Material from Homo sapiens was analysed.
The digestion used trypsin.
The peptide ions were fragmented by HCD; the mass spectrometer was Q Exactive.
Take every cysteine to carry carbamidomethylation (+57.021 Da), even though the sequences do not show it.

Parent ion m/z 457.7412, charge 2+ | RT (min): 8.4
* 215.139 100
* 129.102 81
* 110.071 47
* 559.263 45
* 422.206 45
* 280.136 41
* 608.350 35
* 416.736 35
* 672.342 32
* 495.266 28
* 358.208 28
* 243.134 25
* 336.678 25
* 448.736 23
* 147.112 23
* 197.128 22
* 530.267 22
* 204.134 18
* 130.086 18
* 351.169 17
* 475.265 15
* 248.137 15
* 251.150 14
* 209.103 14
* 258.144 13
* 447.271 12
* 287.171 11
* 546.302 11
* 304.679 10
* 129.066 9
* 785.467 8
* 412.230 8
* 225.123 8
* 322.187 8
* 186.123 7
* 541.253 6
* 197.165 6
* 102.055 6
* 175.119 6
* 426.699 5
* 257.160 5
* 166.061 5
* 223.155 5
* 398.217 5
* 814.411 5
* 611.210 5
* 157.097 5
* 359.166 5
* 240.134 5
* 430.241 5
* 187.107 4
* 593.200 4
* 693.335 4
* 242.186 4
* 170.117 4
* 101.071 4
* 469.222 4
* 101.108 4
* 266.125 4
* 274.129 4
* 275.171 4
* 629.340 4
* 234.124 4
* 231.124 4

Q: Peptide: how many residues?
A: The peptide is 8 residues long.

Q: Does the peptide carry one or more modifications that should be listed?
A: Yes, the peptide is modified: oxidation on M6.

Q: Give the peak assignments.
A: Imm-K at 101.108, a1 at 102.055, Imm-H at 110.071, y1-18 at 129.102, y1-17 at 130.086, y1 at 147.112, y2-18 at 186.123, y2-17 at 187.107, y2 at 204.134, int(HA) at 209.103, a2 at 215.139, int(LH-28) at 223.155, b2-18 at 225.123, b2 at 243.134, y5-64^2 at 248.137, int(LH) at 251.150, y5^2 at 280.136, y3-64 at 287.171, y6-64^2 at 304.679, int(LHA) at 322.187, y6^2 at 336.678, y3 at 351.169, y4-64 at 358.208, y4 at 422.206, precursor-18^2 at 448.736, int(LHAM[+15.9949]) at 469.222, b4-18 at 475.265, y5-64 at 495.266, b5-18 at 546.302, y5 at 559.263, y6-64 at 608.350, y6 at 672.342, b6-18 at 693.335

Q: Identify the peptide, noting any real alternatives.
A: EILHAM[+15.9949]GK - confident